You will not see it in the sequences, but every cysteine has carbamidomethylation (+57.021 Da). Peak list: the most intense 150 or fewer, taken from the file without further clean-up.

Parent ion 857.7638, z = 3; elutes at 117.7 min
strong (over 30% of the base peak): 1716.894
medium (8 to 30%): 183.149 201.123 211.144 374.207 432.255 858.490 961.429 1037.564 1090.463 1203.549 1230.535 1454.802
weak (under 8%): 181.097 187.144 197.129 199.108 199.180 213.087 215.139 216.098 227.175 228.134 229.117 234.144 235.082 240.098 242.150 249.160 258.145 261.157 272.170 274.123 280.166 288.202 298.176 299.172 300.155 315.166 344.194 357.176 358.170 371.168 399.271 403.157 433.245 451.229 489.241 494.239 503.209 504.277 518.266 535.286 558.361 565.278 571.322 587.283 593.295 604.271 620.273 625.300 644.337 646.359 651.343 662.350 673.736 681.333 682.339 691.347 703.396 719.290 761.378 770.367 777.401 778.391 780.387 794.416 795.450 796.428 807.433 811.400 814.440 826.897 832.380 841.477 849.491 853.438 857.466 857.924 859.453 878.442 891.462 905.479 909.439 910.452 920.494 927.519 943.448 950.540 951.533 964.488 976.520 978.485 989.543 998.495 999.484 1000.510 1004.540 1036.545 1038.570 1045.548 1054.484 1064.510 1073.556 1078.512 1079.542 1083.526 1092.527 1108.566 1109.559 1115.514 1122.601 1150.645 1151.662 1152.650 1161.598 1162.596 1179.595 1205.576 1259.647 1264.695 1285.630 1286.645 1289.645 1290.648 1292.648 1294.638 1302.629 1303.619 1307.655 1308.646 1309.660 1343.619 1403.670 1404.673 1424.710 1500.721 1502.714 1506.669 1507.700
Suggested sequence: GVNSIINHELAEADAKDLYASGAGR
Confidence: 90%
Mods: none
Monoisotopic mass: 2570.2725 Da
Precursor mass error: -1.1 ppm
Cleavages seen: 8 of 24
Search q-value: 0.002
Measured neutral mass: 2570.270 Da
What each peak is:
681.33,y7
794.42,y8
1259.65,b12-H2O
518.27,y6
909.44,y9
1205.58,y12-H2O
358.17,b4
1108.57,y11
964.49,b9
682.34,y7 iso1
1294.64,y13
777.40,y8-NH3
Probable second peptide in the scan: LLLQSHDIDGSQIISTGPHGQLLK, 3+, precursor 857.47. Ions: b2 227.18, y5 558.36, b7 807.43, y8 849.49, y9 950.54, y10 1037.56, b11 1179.60, b12 1307.66

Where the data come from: The sample comes from Schistosoma mansoni. Sample conditions: material: male head; time: adult, 45 days after mouse infection; sex: male. Digested with trypsin.